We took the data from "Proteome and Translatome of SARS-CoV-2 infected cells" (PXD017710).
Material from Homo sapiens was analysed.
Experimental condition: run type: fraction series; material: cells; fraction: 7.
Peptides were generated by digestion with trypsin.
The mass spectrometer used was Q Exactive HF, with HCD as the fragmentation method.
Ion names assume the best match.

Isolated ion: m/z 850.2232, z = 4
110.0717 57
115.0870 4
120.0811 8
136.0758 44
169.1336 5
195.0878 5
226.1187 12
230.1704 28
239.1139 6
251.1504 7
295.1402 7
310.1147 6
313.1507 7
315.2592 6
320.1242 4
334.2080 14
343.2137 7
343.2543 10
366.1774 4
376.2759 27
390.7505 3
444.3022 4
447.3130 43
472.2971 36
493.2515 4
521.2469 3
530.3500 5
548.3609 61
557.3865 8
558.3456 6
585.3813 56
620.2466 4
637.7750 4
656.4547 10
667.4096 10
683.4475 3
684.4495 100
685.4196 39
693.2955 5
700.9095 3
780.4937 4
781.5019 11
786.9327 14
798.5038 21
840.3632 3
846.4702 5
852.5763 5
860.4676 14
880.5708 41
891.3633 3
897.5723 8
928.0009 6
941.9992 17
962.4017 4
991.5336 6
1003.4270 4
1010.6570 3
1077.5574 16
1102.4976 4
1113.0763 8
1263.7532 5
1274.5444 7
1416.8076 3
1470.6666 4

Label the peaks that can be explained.
376.2759 is y1; 447.3130 is y2; 548.3609 is y3; 685.4196 is y4; 343.2137 is y4(2+); 798.5038 is y5; 897.5723 is y6; 1010.6570 is y7; 1416.8076 is y11; 343.2543 is b1; 472.2971 is b2; 585.3813 is b3; 684.4495 is b4; 781.5019 is b5; 880.5708 is b6; 1263.7532 is b10; 700.9095 is b11(2+); 786.9327 is b13(2+); 860.4676 is b14(2+); 941.9992 is b15(2+); 991.5336 is b16(2+); 1077.5574 is b18(2+); 1113.0763 is b19(2+); 530.3500 is y3-H2O; 667.4096 is y4-H2O; 334.2080 is y4-H2O(2+); 780.4937 is y5-H2O; 390.7505 is y5-H2O(2+); 315.2592 is a1; 444.3022 is a2; 557.3865 is a3; 656.4547 is a4; 852.5763 is a6; 195.0878 is internal HG; 226.1187 is internal PQ; 239.1139 is internal HT; 251.1504 is internal LH; 295.1402 is internal PQS-H2O; 310.1147 is internal HGD; 313.1507 is internal PQS; 320.1242 is internal GDF; 521.2469 is internal PQSAH; 110.0717 is imm H; 120.0811 is imm F; 136.0758 is imm Y; 230.1704 is intact tag

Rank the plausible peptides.
1. (+229.16)-LELVPVPQSAHGDFYVGDAYLVLHTAK(+229.16) - 0.99